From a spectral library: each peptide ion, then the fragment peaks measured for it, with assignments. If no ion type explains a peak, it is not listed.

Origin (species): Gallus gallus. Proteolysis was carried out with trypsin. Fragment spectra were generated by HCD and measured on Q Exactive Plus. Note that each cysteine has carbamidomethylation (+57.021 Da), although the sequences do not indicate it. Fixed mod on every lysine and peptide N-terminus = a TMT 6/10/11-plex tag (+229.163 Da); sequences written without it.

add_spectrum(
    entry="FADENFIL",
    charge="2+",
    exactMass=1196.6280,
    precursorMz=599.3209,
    ms2={102.055: (6, "imm. E"), 120.080: (100, "imm. F"), 230.169: (25, "whole tag"), 245.186: (7, "y2+"), 377.237: (8, "b1+"), 448.275: (8, "b2+"), 563.301: (31, "b3+"), 664.347: (4, "a4+"), 692.341: (23, "b4+"), 778.391: (16, "a5+"), 806.385: (94, "b5+"), 925.458: (25, "a6+"), 953.449: (14, "b6+")}
)
Posterior probability: 0.98

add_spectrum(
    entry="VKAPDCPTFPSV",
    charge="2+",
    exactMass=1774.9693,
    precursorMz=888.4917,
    ms2={120.081: (19, "imm. F"), 157.096: (17, "int PS-CO"), 167.081: (5, "int PS-H2O"), 181.097: (6, "int PT-H2O"), 185.092: (38, "int PS"), 187.107: (4, "y2-H2O+"), 199.107: (2, "int PT"), 205.118: (21, "y2+"), 217.133: (6, "int FP-CO"), 230.169: (39, "whole tag"), 245.128: (6, "int FP"), 284.160: (6, "y3-H2O+"), 301.243: (8, "a1+"), 302.170: (75, "y3+"), 328.165: (3, "int PTF-H2O"), 329.237: (10, "b1+"), 346.172: (3, "int PTF"), 449.238: (10, "y4+"), 565.324: (55, "b6++"), 613.851: (22, "b7++"), 647.339: (3, "y6+"), 655.368: (71, "b8-H2O++"), 664.374: (100, "b8++"), 686.492: (21, "b2+"), 728.902: (22, "b9-H2O++"), 729.535: (8, "a3+"), 737.907: (18, "b9++"), 738.407: (23, "b9++ iso1"), 757.538: (24, "b3+"), 969.610: (32, "b5+"), 1129.640: (13, "b6+"), 1309.722: (6, "b8-H2O+")}
)
Posterior probability: 0.99